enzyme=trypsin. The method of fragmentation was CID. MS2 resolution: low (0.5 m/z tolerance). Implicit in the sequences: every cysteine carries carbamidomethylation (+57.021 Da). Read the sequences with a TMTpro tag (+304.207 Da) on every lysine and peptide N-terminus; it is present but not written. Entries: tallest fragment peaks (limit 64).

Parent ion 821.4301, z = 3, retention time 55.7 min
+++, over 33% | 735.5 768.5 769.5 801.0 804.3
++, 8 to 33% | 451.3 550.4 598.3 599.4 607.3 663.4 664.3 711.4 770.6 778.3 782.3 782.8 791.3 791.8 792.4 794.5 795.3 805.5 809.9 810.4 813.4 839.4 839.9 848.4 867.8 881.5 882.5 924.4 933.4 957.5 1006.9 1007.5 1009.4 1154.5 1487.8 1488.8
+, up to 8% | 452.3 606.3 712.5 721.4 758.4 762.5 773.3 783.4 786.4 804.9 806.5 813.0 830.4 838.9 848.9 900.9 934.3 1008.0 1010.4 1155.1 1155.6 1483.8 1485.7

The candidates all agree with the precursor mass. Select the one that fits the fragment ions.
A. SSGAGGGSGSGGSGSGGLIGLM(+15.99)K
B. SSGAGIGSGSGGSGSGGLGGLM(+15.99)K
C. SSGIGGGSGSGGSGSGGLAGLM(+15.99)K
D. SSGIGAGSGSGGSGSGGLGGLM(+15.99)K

SSGAGGGSGSGGSGSGGLIGLM(+15.99)K, labeled A. The matched b and y ions number 11 for A, 6 for B, 8 for C and 4 for D.

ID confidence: high, 99%
Matched peaks:
451.3,y1
452.3,y1 iso1
598.3,y2
599.4,y2 iso1
607.3,b4
711.4,y3
712.5,y3 iso1
721.4,b6
768.5,y4
778.3,b7
782.3,b18-H2O++
791.8,b18++
838.9,b19-H2O++
848.4,b19++ or b8-NH3
881.5,y5
933.4,b21++
1006.9,b22++
1009.4,b10